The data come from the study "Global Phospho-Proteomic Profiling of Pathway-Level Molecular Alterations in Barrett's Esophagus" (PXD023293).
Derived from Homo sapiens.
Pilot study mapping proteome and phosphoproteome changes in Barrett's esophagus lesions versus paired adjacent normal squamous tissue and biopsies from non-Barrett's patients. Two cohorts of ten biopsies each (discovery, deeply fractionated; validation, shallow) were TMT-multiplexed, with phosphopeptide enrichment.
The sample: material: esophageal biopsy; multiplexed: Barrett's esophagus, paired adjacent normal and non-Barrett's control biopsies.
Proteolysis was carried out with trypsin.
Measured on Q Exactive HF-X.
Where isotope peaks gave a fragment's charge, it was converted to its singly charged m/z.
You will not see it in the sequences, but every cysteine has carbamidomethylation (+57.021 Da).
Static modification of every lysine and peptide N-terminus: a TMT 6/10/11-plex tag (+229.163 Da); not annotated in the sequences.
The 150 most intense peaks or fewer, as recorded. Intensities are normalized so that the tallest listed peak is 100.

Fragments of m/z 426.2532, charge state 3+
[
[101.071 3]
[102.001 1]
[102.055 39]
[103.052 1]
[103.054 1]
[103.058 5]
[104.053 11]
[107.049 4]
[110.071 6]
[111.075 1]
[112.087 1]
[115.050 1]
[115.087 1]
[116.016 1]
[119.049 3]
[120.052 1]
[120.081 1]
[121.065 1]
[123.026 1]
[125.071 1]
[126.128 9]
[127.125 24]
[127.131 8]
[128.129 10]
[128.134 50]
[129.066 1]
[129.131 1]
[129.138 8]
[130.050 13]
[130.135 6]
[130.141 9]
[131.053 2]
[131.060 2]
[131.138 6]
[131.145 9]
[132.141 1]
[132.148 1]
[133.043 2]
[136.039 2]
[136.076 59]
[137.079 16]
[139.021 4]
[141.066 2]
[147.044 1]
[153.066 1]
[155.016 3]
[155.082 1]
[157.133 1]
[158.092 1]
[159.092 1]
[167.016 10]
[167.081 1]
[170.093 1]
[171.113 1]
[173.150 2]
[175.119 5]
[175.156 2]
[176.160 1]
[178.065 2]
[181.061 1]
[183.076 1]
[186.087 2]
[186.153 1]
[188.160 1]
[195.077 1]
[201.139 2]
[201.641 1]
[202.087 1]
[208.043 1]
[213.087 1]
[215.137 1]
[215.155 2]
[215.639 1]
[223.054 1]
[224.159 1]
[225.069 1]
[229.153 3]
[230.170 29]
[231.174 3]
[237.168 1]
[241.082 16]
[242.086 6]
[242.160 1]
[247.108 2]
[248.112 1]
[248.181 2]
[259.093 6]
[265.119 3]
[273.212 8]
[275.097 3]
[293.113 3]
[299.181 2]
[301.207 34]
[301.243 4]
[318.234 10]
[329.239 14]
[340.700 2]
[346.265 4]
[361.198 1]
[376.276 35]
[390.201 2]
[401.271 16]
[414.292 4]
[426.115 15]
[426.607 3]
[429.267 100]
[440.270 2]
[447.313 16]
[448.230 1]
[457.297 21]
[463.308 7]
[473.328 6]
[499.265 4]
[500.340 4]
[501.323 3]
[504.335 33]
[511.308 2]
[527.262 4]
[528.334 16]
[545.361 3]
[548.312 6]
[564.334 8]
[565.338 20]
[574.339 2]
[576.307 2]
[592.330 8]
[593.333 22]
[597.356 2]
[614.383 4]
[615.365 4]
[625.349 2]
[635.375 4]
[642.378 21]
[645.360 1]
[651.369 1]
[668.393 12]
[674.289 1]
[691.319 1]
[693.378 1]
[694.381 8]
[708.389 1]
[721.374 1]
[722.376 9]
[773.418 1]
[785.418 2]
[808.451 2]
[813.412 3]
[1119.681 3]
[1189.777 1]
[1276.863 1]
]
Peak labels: y1 +K 376.28, y2 +A 447.31, y2 2+ 224.16, y3 +G 504.34, y4 +M 635.38, b1 +V 329.24, b2 +Q 457.30, b3 +A 528.33, b4 +N 642.38, b5 +M 773.42, b2-NH3 440.27, b3-NH3 511.31, b4-NH3 625.35, b6-NH3 813.41, a1 301.24, a3 500.34, a4 614.38, imm. Q 101.07, imm. M 104.05, intact tag 230.17, tag reporter 126.13, tag reporter 127.13, tag reporter 127.13, tag reporter 128.13, tag reporter 128.13, tag reporter 129.13, tag reporter 129.14, tag reporter 130.14, tag reporter 130.14, tag reporter 131.14, tag reporter 131.15, tag reporter M+1 132.14, tag reporter M+1 132.15, intact tag M+1 231.17
Peptide call: VQANMGAK, very strong
Molecular formula: C49[13C]8H99N13[15N]2O15S
Calculated mass: 1275.7375 Da
Explained intensity: 38%
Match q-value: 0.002
Protein match: Methylmalonate-semialdehyde/malonate-semialdehyde dehydrogenase [acylating], mitochondrial (ALDH6A1, Q02252)
Observed mass: 1275.738 Da